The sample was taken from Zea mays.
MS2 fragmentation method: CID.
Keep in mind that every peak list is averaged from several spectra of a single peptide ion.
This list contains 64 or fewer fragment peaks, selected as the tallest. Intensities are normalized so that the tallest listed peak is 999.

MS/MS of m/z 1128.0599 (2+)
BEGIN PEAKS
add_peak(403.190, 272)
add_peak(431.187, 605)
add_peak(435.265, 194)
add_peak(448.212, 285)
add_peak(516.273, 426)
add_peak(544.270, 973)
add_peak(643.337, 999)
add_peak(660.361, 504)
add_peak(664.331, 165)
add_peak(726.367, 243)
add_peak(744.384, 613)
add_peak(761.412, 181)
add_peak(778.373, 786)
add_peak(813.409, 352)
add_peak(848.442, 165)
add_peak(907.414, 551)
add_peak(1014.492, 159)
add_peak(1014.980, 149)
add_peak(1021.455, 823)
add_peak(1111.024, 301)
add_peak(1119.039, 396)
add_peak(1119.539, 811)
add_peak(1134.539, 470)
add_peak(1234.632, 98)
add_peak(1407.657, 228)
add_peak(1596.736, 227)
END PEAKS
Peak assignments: 435.265 y3 +FLR; 664.331 y5 +ND; 778.373 y6 +N; 907.414 y7 +E; 1021.455 y8 +N; 1134.539 y9 +L; 1407.657 y11 +C[Carbamidomethyl]L; 448.212 b4; 660.361 b6 +IV; 761.412 b7 +T; 848.442 b8 +S; 1234.632 b11 +C[Carbamidomethyl]LL; 431.187 b4-NH3; 544.270 b5-NH3; 643.337 b6-NH3; 744.384 b7-NH3; 1119.039 precursor-H2O(2+); 1119.539 precursor-NH3(2+)
Likeliest peptide: QVGYIVTSC[Carbamidomethyl]LLNENNDFLR (99%)
Monoisotopic mass: 2254.1052 Da; Share of listed intensity explained: 81%